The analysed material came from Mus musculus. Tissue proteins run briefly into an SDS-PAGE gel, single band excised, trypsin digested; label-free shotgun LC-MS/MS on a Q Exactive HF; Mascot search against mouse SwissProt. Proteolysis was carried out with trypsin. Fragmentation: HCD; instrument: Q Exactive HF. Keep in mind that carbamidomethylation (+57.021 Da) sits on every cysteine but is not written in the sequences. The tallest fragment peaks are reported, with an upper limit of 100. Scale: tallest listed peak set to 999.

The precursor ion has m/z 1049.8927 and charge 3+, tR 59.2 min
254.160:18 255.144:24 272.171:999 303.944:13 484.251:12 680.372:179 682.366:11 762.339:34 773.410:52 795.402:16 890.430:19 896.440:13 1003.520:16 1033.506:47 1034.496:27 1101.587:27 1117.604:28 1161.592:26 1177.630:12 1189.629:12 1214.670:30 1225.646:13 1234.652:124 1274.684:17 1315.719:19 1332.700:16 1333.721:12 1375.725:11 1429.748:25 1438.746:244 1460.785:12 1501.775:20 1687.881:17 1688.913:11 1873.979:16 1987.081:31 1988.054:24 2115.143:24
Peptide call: STTLRVDQSILTGESVSVIKHTDPVPDPR
Confidence: almost certain
Modified residues: none; Molecular formula: C135H227N39O47; Calculated mass: 3146.6572 Da; Backbone bonds with an ion: 15 of 28; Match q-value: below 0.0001
Explained peaks:
y2-H2O	254.160
y2-NH3	255.144
y2	272.171
y4	484.251
y6	680.372
b7	773.410
y7	795.402
y8	896.440
y9	1033.506
b10	1101.587
b21-H2O(2+)	1117.604
y10	1161.592
b11	1214.670
b23-H2O(2+)	1225.646
b23(2+)	1234.652
y11	1274.684
b12	1315.719
b25(2+)	1332.700
y26(2+)	1429.748
b27(2+)	1438.746
y13	1460.785
b14	1501.775
b16	1687.881
b18	1873.979
b19	1987.081
b20	2115.143